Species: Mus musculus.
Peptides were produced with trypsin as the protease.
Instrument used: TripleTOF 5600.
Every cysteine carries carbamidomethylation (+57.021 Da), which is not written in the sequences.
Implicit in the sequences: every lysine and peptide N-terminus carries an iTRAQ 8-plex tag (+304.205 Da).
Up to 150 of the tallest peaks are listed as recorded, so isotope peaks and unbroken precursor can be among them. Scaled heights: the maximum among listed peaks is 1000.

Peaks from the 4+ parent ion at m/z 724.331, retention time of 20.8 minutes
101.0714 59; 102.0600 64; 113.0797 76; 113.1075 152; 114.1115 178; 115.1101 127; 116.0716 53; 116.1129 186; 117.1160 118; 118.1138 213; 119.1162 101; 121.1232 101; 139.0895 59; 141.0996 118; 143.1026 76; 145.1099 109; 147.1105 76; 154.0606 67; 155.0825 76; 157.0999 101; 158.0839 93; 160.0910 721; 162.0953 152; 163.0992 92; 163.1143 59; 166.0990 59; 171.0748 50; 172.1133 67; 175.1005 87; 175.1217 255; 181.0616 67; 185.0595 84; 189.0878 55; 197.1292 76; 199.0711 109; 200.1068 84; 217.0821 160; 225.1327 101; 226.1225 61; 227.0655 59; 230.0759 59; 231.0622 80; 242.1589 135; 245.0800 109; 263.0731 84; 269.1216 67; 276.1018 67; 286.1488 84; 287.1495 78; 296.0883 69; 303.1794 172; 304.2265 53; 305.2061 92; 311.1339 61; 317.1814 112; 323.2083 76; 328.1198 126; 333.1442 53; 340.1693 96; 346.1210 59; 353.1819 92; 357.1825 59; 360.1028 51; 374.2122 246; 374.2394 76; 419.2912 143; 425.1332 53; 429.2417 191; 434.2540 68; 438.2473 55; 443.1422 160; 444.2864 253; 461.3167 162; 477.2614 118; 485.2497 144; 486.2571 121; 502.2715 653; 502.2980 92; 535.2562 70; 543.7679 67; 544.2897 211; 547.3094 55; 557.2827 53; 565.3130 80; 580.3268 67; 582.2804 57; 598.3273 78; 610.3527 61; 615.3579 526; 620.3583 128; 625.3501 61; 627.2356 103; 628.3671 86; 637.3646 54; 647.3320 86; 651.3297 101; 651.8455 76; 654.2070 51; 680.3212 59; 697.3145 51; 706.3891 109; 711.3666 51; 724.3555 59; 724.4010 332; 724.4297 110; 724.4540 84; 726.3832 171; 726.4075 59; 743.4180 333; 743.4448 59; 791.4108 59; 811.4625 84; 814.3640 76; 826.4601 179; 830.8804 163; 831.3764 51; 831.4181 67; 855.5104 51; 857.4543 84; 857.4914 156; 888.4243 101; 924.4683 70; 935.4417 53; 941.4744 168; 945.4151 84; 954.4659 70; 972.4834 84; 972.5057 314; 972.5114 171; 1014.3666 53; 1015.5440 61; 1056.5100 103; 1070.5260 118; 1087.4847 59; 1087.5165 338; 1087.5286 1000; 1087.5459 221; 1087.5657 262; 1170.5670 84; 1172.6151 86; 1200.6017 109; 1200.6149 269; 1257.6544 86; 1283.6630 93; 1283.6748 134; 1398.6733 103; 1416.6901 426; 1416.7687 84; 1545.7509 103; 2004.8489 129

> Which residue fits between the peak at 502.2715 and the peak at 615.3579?
The interval measures 113.0864 and matches leucine or isoleucine (L/I), residue mass 113.0841.

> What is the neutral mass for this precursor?
2893.295 Da [(m/z − 1.00728) × 4].

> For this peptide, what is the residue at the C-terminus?
The residue is arginine (R).

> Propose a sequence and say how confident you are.
RPSPDDDLTDEDNDDM(+15.99)QLQAQR (0.99)

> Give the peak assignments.
y1 175.1217
y2 303.1794
y3 374.2122
y4 502.2715
y5 615.3579
y6 743.4180
b1 461.3167
b3^2 323.2083
b5 857.4914
b5^2 429.2417
b6 972.5057
b7 1087.5286
b8 1200.6149
b9^2 651.3297
b10 1416.6901
b11 1545.7509
b12^2 830.8804
b14^2 945.4151
b15 2004.8489
y2-NH3 286.1488
y3-NH3 357.1825
y4-NH3 485.2497
y5-NH3 598.3273
y6-NH3 726.3832
y8-CH4SO 941.4744
y9-CH4SO 1056.5100
b3-NH3 628.3671
b7-NH3 1070.5260
b7-H2O^2 535.2562
b9-H2O 1283.6630
b10-H2O 1398.6733
a8 1172.6151
int. TD-CO 189.0878
int. TD-H2O 199.0711
int. TD 217.0821
int. DN 230.0759
int. DD 231.0622
int. M(+15.99)Q 276.1018
int. DED 360.1028
int. PDDD 443.1422
Q immonium 101.0714
reporter 113.1075
reporter 114.1115
reporter 115.1101
reporter 116.1129
reporter 117.1160
reporter 118.1138
reporter 119.1162
b12^2 M+1 831.3764